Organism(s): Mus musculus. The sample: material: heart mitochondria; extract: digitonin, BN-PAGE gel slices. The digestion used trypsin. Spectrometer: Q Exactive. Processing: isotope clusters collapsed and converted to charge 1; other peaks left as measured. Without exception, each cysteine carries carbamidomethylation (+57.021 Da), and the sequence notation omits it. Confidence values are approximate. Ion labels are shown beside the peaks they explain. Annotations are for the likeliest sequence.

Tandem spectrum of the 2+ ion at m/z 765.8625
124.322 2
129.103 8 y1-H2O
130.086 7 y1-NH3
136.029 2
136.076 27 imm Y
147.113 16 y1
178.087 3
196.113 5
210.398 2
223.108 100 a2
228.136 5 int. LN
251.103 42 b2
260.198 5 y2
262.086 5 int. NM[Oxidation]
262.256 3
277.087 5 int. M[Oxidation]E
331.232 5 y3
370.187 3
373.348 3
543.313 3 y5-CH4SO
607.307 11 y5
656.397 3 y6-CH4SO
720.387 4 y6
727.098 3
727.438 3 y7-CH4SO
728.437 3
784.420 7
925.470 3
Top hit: SYLNM[Oxidation]DAIM[Oxidation]EAIK (very high, 99%)
PTMs: oxidation on M5 and oxidation on M9 | Molecular formula: C65H107N15O23S2 | Monoisotopic mass: 1529.7106 Da | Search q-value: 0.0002 | Protein: Propionyl-CoA carboxylase alpha chain, mitochondrial (Pcca, Q91ZA3) | Protein positions: 116-128 | Species: Mus musculus | Precursor neutral mass: 1529.710 Da | Order not shown by the fragments: S1-Y2, L3-A7, M9-E10